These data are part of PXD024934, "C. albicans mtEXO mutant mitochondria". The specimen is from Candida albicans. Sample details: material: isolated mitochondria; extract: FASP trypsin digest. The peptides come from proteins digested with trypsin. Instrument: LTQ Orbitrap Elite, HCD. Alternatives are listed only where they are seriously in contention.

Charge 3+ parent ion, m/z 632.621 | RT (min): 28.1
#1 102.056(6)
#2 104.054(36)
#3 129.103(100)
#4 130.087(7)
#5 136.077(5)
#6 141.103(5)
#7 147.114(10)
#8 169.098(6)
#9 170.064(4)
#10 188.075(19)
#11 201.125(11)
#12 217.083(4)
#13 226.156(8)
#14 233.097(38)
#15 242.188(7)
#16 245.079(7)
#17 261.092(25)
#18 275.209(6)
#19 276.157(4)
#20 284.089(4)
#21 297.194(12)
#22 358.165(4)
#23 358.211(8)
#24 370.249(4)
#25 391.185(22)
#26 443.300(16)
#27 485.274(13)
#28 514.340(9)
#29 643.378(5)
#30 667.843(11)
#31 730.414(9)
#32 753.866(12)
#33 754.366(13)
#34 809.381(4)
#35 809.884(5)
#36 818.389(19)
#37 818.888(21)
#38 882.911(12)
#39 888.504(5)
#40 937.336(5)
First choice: MEEGDAPAGGASASEAPAKK, carrying a sodium ion in place of a proton (+21.982 Da) at an undetermined site
Confidence: probable, 90%
Other candidates: -
Species: Candida albicans
Observed mass: 1894.841 Da
Ions assigned: 129.103 y1-H2O | 233.097 a2 | 104.054 imm. M | 261.092 b2 | 818.888 y18²⁺ iso1 | 818.389 y18²⁺ | 443.300 y4 | 754.366 y17²⁺ iso1 | 753.866 y17²⁺ | 882.911 y19²⁺ | 297.194 int PAK | 147.114 y1 | 514.340 y5 | 730.414 y7 | 130.087 y1-NH3 | 169.098 int AP | 102.056 imm. E | 275.209 y2 | 809.884 y18-H2O²⁺ iso1 | 141.103 int AP-CO | 937.336 b10 | 643.378 y6 | 217.083 int SE | 809.381 y18-H2O²⁺